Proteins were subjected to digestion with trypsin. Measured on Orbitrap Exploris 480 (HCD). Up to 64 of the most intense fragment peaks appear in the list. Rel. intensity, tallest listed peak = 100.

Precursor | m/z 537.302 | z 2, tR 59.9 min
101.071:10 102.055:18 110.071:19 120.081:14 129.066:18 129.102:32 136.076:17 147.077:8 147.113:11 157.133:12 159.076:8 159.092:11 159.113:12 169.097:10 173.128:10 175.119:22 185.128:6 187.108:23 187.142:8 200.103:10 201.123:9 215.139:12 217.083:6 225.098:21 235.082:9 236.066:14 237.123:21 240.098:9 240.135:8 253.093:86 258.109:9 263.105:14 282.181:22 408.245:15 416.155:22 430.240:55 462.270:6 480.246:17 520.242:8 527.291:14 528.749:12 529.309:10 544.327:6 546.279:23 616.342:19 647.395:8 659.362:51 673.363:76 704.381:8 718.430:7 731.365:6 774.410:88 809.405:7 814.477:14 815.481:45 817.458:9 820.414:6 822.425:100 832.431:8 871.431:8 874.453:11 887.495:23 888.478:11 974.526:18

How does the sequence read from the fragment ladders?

The 2+ precursor ion, m/z 537.302, has neutral mass 1072.589 Da.

The y-ion series, read from the C-terminus, with a start of 19.018 (water plus a proton):
y1 175.119: +156.101 = R
y ion 430.240: +255.121 = a gap of unknown composition
y ion 529.309: +99.069 = V
y ion 616.342: +87.033 = S
y ion 673.363: +57.021 = G
y ion 774.410: +101.047 = T
y ion 887.495: +113.085 = L/I
y ion 974.526: +87.031 = S
Delta (MH+ - last y): 99.07 = V

Combined: VSLTGSV[255.121]R. These steps give only the mass of each gap. Each L may be isoleucine.

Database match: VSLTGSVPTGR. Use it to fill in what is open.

PTG accounts for the 255.121 gap (calc. 255.122).
Whole peptide: calculated 1072.588 Da, measured 1072.589.

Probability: 0.99
Labelled peaks:
m/z 774.410: y8
m/z 673.363: y7
m/z 430.240: y4
m/z 887.495: y9
m/z 187.108: b2
m/z 175.119: y1
m/z 282.181: b3-H2O
m/z 616.342: y6
m/z 974.526: y10
m/z 159.113: a2
m/z 169.097: b2-H2O
m/z 529.309: y5
Probable second peptide in the scan: DHYLNWAR, 2+, precursor 537.76. Ions: b2 253.093, b3 416.155, y4 546.279, y5 659.362, y6 822.425